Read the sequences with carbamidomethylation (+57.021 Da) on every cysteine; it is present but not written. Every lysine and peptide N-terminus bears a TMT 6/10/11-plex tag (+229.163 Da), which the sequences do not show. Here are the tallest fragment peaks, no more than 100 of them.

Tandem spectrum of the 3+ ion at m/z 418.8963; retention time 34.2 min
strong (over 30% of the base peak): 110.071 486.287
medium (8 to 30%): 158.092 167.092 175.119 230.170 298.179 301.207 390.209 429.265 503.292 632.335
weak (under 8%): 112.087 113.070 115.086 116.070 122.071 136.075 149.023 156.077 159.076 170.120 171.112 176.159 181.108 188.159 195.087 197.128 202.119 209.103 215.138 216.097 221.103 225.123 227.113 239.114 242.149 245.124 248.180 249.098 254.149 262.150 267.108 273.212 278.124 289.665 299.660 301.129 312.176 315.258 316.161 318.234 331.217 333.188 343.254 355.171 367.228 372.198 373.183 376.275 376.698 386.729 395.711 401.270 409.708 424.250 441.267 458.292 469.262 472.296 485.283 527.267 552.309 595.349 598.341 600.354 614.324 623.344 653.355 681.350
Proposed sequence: AQGHELGASR
Reliability: 0.99
Lower-ranked matches: nothing close
Mods: only the fixed ones | Elemental formula: C49[13C]4H88N17[15N]O17 | Calculated monoisotopic mass: 1253.6679 Da | Precursor mass error: -0.7 ppm | Explained intensity: 74% | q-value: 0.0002 | Protein match: Choline dehydrogenase, mitochondrial (CHDH, Q8NE62) | Residues: 170-179
Annotated peaks: 175.119 (y1), 262.150 (y2), 333.188 (y3), 390.209 (y4), 503.292 (y5), 632.335 (y6), 301.207 (b1), 429.265 (b2), 486.287 (b3), 623.344 (b4), 312.176 (b4^2+), 376.698 (b5^2+), 158.092 (y1-NH3), 245.124 (y2-NH3), 316.161 (y3-NH3), 372.198 (y4-H2O), 373.183 (y4-NH3), 485.283 (y5-H2O), 614.324 (y6-H2O), 469.262 (b3-NH3), 273.212 (a1), 401.270 (a2), 458.292 (a3), 595.349 (a4), 159.076 (AS internal), 167.092 (GH-CO internal), 171.112 (LG internal), 195.087 (GH internal), 216.097 (GAS internal), 239.114 (HE-CO internal), 242.149 (LGA internal), 249.098 (HE-H2O internal), 267.108 (HE internal), 110.071 (imm(H)), 112.087 (imm(R-NH3)), 230.170 (intact tag)

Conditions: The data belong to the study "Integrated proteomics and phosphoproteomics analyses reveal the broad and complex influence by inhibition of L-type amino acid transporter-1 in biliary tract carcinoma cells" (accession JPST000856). The sample comes from Homo sapiens. The sample: strain: KKU-100; material: biliary tract cancer cells; extract: whole proteome. Proteolysis was carried out with trypsin. The instrument used was Q Exactive.